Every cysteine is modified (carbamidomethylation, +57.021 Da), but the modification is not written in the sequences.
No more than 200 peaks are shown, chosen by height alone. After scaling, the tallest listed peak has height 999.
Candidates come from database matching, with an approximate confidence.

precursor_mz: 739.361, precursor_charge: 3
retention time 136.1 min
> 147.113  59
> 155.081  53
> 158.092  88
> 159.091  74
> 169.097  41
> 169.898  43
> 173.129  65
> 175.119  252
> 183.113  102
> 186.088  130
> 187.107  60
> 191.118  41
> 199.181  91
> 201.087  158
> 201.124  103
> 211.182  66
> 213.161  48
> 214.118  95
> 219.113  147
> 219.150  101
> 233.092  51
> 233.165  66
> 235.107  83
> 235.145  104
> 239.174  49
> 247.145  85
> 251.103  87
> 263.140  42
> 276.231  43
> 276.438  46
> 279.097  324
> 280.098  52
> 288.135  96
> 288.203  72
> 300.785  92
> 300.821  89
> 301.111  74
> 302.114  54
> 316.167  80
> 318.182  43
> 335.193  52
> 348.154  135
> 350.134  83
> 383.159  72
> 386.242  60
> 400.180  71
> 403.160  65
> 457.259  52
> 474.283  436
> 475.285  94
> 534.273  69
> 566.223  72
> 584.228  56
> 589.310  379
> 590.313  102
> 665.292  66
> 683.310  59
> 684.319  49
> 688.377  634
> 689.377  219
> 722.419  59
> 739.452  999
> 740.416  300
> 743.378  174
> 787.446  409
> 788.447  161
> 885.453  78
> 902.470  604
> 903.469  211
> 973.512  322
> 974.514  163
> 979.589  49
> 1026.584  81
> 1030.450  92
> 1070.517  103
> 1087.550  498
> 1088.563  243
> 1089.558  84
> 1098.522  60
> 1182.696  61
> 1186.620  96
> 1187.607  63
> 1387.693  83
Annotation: 158.09 y(1)-NH3, 159.09 Imm-W, 175.12 y(1), 186.09 NA internal, 191.12 FA-CO internal, 201.09 AE internal, 214.12 VN internal, 219.11 FA internal, 219.15 FV-CO internal, 235.11 SF internal, 247.15 FV internal, 251.10 a(2), 279.10 b(2), 280.10 b(2) isotope, 288.20 y(2), 301.11 NAD internal, 302.11 DW internal, 318.18 VFA internal, 348.15 FAE internal, 350.13 b(3), 400.18 VNAD internal, 457.26 y(3)-NH3, 474.28 y(3), 475.29 y(3) isotope, 566.22 b(5)-H2O, 589.31 y(4), 590.31 y(4) isotope, 665.29 b(6)-H2O, 683.31 b(6), 684.32 b(6) isotope, 688.38 y(5), 689.38 y(5) isotope, 787.45 y(6), 788.45 y(6) isotope, 885.45 y(7)-NH3, 902.47 y(7), 903.47 y(7) isotope, 973.51 y(8), 974.51 y(8) isotope, 1030.45 b(9), 1070.52 y(9)-NH3, 1087.55 y(9), 1186.62 y(10)
Sequence: YDASFVFAEVNADVVDWIR, confident
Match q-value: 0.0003; Taxon: Rattus norvegicus

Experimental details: The sample comes from Rattus norvegicus. Sample details: strain: Sprague-Dawley; material: liver; treatment: disulfiram; dose: 100 mg/kg body weight; medium: standard diet; time: 12 weeks. Proteins were cut into peptides with trypsin. Fragment spectra were generated by HCD and measured on Q Exactive.